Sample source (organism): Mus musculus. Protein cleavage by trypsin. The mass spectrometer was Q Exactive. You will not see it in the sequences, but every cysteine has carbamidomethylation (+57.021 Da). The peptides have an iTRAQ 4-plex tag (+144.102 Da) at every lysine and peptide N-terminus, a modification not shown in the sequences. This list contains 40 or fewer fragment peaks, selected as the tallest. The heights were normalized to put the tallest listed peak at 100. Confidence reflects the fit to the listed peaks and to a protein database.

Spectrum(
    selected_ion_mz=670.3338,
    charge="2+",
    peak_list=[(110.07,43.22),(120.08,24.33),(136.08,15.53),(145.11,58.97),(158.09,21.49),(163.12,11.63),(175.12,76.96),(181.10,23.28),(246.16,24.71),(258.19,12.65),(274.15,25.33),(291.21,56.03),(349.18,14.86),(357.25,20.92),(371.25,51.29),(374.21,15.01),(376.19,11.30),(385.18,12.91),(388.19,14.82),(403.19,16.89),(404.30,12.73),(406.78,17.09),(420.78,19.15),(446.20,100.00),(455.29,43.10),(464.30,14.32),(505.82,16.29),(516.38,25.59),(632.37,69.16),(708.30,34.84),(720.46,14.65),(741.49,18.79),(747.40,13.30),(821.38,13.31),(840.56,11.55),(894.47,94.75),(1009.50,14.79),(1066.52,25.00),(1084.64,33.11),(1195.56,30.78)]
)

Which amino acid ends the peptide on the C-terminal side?
Arginine (R).

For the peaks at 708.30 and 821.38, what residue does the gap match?
The distance between the peaks is 113.08, which fits the residue mass of leucine or isoleucine (L/I), 113.08.

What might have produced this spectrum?
EGN(+0.98)FDIVSGTR
Conf.: 0.99
Not ruled out: n/a

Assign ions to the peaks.
120.08,imm F
145.11,intact tag
158.09,y1-NH3
175.12,y1
246.16,a1
274.15,b1
376.19,int(FDI)
403.19,y4-NH3
446.20,b3
632.37,y6
708.30,b5
747.40,y7
821.38,b6
894.47,y8
1009.50,y9
1066.52,y10

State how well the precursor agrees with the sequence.
Referenced to the computed m/z of 670.3341, the error is -0.5 ppm.

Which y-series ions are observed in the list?
y1, y6, y7, y8, y9 and y10.

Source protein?
Dolichol-phosphate mannosyltransferase subunit 1 (Dpm1, O70152), residues 137 to 147.

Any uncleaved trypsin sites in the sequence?
No.